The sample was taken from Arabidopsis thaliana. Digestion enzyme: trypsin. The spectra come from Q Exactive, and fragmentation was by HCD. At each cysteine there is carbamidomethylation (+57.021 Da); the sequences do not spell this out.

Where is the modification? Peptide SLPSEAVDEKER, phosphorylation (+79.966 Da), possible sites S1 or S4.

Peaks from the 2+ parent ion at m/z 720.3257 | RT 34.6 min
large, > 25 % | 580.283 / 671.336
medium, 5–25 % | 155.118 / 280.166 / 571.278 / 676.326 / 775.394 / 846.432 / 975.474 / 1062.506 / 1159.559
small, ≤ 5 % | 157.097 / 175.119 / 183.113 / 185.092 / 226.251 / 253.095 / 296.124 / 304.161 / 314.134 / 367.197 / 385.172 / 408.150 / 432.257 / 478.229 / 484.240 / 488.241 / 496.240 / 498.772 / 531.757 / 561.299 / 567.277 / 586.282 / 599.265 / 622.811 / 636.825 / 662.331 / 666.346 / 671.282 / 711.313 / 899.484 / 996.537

y10^2 at 580.283, y9 at 1062.506 and y10 at 1159.559 can be explained by S1 but not by S4. The modification resides on S1; written in full, S[+79.9663]LPSEAVDEKER.

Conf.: secure, 99%
Peak identities: 157.10 internal PS-CO | 175.12 y1 | 183.11 b2-H3PO4 | 185.09 internal PS | 253.10 a2 | 280.17 b3-H3PO4 | 296.12 internal PSE-H2O | 304.16 y2 | 314.13 internal PSE | 367.20 b4-H3PO4 | 385.17 internal PSEA | 432.26 y3 | 484.24 internal PSEAV | 488.24 y8^2 | 496.24 b5-H3PO4 | 531.76 y9^2 | 561.30 y4 | 567.28 b6-H3PO4 | 571.28 y10-H2O^2 | 580.28 y10^2 | 599.27 internal PSEAVD | 636.83 y11^2 | 666.35 b7-H3PO4 | 671.34 prec-H3PO4^2 | 676.33 y5 | 711.31 prec-H2O^2 | 775.39 y6 | 846.43 y7 | 975.47 y8 | 1062.51 y9 | 1159.56 y10